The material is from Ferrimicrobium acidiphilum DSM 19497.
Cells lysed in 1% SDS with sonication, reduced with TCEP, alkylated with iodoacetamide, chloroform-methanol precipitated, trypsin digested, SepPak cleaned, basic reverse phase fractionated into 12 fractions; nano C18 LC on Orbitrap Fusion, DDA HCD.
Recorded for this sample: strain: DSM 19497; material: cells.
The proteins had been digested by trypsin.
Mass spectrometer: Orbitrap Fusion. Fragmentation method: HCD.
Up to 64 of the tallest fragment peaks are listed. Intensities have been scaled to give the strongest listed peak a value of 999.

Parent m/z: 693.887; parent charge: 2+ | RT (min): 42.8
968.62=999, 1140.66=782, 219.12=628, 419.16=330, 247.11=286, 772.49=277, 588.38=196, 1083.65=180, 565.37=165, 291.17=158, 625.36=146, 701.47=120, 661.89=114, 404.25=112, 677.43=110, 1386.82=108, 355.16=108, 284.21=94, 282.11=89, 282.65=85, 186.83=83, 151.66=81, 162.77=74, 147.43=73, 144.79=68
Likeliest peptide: M[+15.9949]VGDPVAIALLSGK (confidence 0.99)
Mods: oxidation on M1
Theoretical neutral mass: 1385.7588 Da
Matched intensity: 80%
Protein match: Chaperone protein ClpB (clpB, A0A0D8FVV8)
Protein positions: 794-807
Organism: Ferrimicrobium acidiphilum
Peak labels:
m/z 968.62: y10
m/z 1140.66: y12
m/z 219.12: a2
m/z 419.16: b4
m/z 247.11: b2
m/z 772.49: y8
m/z 588.38: y6
m/z 1083.65: y11
m/z 565.37: int(PVAIAL)
m/z 291.17: y3
m/z 701.47: y7
m/z 661.89: parent-64^2+
m/z 404.25: y4